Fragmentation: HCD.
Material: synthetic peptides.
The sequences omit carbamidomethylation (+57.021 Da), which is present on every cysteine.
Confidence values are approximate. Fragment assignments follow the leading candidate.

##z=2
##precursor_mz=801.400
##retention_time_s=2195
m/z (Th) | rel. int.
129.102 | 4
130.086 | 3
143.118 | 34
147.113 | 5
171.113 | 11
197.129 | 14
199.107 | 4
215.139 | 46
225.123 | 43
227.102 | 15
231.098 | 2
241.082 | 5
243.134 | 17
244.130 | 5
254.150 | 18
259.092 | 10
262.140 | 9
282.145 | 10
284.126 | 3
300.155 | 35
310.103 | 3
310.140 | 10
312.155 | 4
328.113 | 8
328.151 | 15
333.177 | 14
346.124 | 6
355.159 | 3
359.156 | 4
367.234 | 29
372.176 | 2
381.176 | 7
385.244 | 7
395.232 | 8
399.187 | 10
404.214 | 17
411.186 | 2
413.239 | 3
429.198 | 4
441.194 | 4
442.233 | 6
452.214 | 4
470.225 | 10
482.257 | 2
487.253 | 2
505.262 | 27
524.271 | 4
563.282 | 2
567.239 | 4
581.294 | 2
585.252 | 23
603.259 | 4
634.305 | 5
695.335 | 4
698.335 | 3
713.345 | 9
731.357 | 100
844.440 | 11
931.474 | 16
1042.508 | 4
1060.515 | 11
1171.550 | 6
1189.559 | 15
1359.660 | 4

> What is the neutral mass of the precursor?
The m/z less the proton mass (1.00728), all multiplied by 2, is 1600.785 Da.

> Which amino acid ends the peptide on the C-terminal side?
K, lysine.

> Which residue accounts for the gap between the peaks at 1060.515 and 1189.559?
gap=129.044; residue=glutamate (E); residue mass=129.043

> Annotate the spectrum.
[(147.113, "y(1) +K"), (262.140, "y(2) +D"), (333.177, "y(3) +A"), (404.214, "y(4) +A"), (505.262, "y(5) +T"), (634.305, "y(6) +E"), (731.357, "y(7) +P"), (844.440, "y(8) +L"), (931.474, "y(9) +S"), (1060.515, "y(10) +E"), (1189.559, "y(11) +E"), (1359.660, "y(13) +GI"), (243.134, "b(2) +EL"), (300.155, "b(3) +G"), (413.239, "b(4) +I"), (129.102, "y(1)-H2O"), (130.086, "y(1)-NH3"), (244.130, "y(2)-H2O"), (487.253, "y(5)-H2O"), (713.345, "y(7)-H2O"), (1042.508, "y(10)-H2O"), (1171.550, "y(11)-H2O"), (225.123, "b(2)-H2O"), (282.145, "b(3)-H2O"), (395.232, "b(4)-H2O"), (524.271, "b(5)-H2O"), (215.139, "a(2)"), (385.244, "a(4)"), (143.118, "int(LG-CO)"), (171.113, "int(LG)"), (199.107, "int(PE-CO)"), (227.102, "int(PE)"), (231.098, "int(ET)"), (241.082, "int(EE-H2O)"), (259.092, "int(EE)"), (310.140, "int(PET-H2O)"), (328.113, "int(EES-H2O)"), (328.151, "int(PET)"), (346.124, "int(EES)"), (359.156, "int(TAAD)"), (372.176, "int(IEE)"), (399.187, "int(PETA)"), (429.198, "int(GIEE)"), (470.225, "int(PETAA)"), (585.252, "int(PETAAD)")]

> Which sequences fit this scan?
ELGIEESLPETAADK, 0.99

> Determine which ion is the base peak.
The signal at m/z 731.357 corresponds to y(7), namely the last 7 residues (PETAADK), charge 1+.

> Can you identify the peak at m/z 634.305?
The signal at m/z 634.305 corresponds to y(6), namely the last 6 residues (ETAADK), charge 1+.

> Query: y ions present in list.
y1, y2, y3, y4, y5, y6, y7, y8, y9, y10, y11 and y13.

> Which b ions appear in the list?
b2, b3 and b4.